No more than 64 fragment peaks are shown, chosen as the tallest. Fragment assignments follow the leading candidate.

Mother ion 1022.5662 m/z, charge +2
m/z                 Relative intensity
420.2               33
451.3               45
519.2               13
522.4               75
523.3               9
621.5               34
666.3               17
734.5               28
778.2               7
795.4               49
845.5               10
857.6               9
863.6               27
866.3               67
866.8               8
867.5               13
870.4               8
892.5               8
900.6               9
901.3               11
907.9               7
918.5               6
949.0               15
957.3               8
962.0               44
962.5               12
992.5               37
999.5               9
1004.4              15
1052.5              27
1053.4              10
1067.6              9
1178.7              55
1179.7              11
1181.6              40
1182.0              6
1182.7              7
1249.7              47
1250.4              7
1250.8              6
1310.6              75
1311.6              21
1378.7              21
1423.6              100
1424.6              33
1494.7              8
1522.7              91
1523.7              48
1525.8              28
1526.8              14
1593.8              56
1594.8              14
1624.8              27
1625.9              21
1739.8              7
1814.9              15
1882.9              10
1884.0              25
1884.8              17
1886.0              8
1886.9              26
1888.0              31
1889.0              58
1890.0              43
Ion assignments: [(451.3, "y1"), (522.4, "y2"), (621.5, "y3"), (734.5, "y4"), (863.6, "y5"), (992.5, "y6"), (1178.7, "y7"), (1249.7, "y8"), (1378.7, "y9"), (1525.8, "y10"), (1624.8, "y11"), (420.2, "b1"), (519.2, "b2"), (666.3, "b3"), (795.4, "b4"), (866.3, "b5"), (1052.5, "b6"), (1181.6, "b7"), (1310.6, "b8"), (1423.6, "b9"), (1522.7, "b10"), (1593.8, "b11"), (845.5, "y5-H2O"), (523.3, "y2 13C"), (1053.4, "b6 13C"), (1179.7, "y7 13C"), (1311.6, "b8 13C"), (1424.6, "b9 13C"), (1523.7, "b10 13C"), (1526.8, "y10 13C"), (1594.8, "b11 13C"), (1625.9, "y11 13C")]
Ranked matches:
* (tmtpro)-DVFEAWEELVAK(tmtpro)	secure
Calculated mass: 2043.1174 Da
Precursor mass error: +0.2 ppm
Intensity explained: 72%
Bond coverage: 11 of 11
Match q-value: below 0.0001
From protein: Sugar ABC transporter sugar-binding protein (KY5_6173, A0A291QHK6)
Organism: Streptomyces formicae
Order not shown by the fragments: none

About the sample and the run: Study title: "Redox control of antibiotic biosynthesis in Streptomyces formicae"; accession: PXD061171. Sample source (organism): Streptomyces formicae. The proteins were cleaved with trypsin. Spectra were recorded on Orbitrap Eclipse using CID fragmentation. Low-resolution MS/MS; allow 0.5 m/z on fragment masses.